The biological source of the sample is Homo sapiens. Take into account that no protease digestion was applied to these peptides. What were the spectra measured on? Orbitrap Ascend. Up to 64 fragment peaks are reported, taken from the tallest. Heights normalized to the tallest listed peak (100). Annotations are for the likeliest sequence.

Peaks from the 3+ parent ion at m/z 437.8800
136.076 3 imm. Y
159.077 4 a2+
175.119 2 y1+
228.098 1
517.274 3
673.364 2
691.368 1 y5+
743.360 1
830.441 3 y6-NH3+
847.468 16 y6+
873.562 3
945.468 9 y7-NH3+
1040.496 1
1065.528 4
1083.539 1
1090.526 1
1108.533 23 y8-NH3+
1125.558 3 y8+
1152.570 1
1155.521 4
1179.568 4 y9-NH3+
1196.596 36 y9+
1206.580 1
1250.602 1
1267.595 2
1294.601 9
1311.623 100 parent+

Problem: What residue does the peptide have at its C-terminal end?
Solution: R (arginine).

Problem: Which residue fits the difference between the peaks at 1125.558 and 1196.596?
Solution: The gap equals 71.038 and corresponds to alanine (A), which has a residue mass of 71.037.

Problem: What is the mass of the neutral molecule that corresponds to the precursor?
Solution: Neutral mass: 1310.618 Da; formula: (m/z − 1.00728) × 3.

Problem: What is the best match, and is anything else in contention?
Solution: DAYDRTMRQR - confident

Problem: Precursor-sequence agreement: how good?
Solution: The m/z should be 437.8789 in theory, so the error is +2.4 ppm.